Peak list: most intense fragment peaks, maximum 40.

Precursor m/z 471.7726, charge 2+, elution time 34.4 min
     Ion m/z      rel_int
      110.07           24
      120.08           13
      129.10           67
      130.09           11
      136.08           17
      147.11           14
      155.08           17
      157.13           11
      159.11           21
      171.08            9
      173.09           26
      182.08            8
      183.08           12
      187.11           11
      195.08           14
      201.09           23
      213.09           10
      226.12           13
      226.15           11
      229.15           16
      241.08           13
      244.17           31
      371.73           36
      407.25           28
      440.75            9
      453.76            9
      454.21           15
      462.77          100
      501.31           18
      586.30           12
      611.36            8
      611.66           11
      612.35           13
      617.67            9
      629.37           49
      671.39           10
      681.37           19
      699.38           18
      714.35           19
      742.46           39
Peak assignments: y1 +K 147.11; y2 +P 244.17; y4 +RT 501.31; y5 +Q 629.37; y6 +I 742.46; y6++ 371.73; y7++ +A 407.25; b2 +EA 201.09; b6 699.38; y1-H2O 129.10; y1-NH3 130.09; y2-H2O 226.15; y5-H2O 611.36; y5-NH3 612.35; b2-H2O 183.08; b6-H2O 681.37; a2 173.09; a6 671.39; parent-H2O++ 462.77
First choice: EAIQRTPK
ID confidence: very high, 99%
Modifications: none
Theoretical neutral mass: 941.5294 Da
Bonds covered: 6 of 7
Protein match: Beta-2-microglobulin (B2M, P61769)
Order not fixed by the main ion series: R5-T6

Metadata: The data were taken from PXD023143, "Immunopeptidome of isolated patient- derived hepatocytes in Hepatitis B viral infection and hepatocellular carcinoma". Taxonomy: Homo sapiens. Sample conditions: extract: HLA-I bound peptides (immunoprecipitation). The peptides under study were measured in the absence of a protease digestion step. Mass spectrometer: Orbitrap Fusion Lumos. Fragmentation method: HCD.